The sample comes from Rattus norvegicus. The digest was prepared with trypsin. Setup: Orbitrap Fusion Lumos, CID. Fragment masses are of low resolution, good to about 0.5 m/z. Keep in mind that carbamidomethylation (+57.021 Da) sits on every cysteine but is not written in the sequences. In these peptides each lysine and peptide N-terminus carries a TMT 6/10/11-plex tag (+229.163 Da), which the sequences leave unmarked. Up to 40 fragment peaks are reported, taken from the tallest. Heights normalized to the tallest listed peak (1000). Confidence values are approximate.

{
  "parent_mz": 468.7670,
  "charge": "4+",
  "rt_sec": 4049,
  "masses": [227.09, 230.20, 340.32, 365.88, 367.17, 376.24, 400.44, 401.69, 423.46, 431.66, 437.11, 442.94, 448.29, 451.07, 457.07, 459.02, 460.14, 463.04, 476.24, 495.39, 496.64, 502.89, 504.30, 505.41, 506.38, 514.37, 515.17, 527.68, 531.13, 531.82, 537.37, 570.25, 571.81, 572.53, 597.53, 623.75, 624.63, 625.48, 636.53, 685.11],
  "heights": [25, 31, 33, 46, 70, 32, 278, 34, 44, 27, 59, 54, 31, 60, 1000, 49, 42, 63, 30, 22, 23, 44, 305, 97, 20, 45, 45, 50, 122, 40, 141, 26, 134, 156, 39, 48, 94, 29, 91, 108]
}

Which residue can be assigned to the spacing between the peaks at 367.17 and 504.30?
A gap of 137.13 fits histidine (H), residue mass 137.06.

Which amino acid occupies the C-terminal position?
Residue: lysine (K).

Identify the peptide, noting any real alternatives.
HHPEDVEPAVRK (almost certain, 99%)

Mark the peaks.
b(1) (367.17) | y(1) (376.24) | y(5) 2+ (400.44) | y(10) 3+ (457.07) | b(2) (504.30) | b(2) M+1 (505.41) | b(7) 2+ (537.37) | y(8) 2+ (571.81) | y(9) 2+ (636.53) | y(10) 2+ (685.11)

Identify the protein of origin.
Aldo-keto reductase family 1 member A1 (Akr1a1, P51635), residues 86 to 97.